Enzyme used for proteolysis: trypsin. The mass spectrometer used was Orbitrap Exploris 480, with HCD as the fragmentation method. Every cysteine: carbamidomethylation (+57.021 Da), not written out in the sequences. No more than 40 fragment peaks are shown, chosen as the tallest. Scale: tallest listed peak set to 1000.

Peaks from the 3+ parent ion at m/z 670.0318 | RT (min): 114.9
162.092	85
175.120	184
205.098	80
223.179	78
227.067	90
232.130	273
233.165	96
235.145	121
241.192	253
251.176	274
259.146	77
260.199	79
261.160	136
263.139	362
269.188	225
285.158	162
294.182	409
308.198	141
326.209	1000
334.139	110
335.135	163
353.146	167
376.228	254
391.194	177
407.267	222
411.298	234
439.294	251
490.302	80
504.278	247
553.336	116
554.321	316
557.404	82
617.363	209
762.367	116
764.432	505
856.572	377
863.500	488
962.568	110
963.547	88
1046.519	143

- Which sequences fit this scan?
  FGEISEVVNAVVFLLSER
Confidence: 0.99

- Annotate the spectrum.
  y1 175.120; b2 205.098; internal VNA 285.158; b3 334.139; y3 391.194; y4 504.278; y5 617.363; b7 762.367; y6 764.432; y7 863.500; y8 962.568; b10 1046.519